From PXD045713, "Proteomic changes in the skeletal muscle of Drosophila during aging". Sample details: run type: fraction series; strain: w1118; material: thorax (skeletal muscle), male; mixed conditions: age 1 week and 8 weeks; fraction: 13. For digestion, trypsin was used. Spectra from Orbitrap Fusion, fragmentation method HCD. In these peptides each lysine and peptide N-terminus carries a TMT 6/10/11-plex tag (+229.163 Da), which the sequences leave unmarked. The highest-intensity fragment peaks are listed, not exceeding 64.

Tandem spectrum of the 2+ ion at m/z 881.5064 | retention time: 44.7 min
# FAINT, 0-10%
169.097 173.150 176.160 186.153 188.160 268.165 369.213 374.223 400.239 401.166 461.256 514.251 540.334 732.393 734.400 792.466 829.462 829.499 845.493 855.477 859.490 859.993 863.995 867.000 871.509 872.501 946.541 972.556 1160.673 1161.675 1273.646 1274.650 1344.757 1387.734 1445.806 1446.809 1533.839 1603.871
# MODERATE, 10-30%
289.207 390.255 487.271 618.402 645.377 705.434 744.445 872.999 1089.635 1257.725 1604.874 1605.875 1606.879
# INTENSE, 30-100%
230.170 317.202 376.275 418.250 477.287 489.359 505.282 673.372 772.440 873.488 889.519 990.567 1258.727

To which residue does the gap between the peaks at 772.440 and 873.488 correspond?
Spacing 101.048 -> threonine (T), residue mass 101.048.

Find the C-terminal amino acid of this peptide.
Lysine, written K.

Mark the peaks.
169.097	int(PA)
230.170	tag ion
268.165	int(PAV)
289.207	a1
317.202	b1
369.213	int(PAVT)
376.275	y1
390.255	a2
400.239	b2-H2O
401.166	int(PSSE)
418.250	b2
477.287	a3
487.271	b3-H2O
489.359	y2
505.282	b3
514.251	int(PSSEL)
618.402	y3
645.377	a5
673.372	b5
705.434	y4
744.445	a6
772.440	b6
792.466	y5
845.493	a7
855.477	b7-H2O
871.509	y6-H2O
872.501	prec-H2O(2+)
872.999	prec-H2O(2+) iso1
873.488	b7
889.519	y6
972.556	y7-H2O
990.567	y7
1089.635	y8
1160.673	y9
1161.675	y9 iso1
1257.725	y10
1258.727	y10 iso1
1273.646	b11
1274.650	b11 iso1
1344.757	y11
1445.806	y12
1446.809	y12 iso1

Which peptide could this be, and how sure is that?
STSPAVTPSSELK (very strong)

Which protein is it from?
Muscle-specific protein 300 kDa, isoform G (Msp300, M9MRJ4), residues 2287 to 2299.

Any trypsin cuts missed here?
It has none.

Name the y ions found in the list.
y1, y2, y3, y4, y5, y6, y7, y8, y9, y10, y11 and y12.

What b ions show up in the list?
b1, b2, b3, b5, b6, b7 and b11.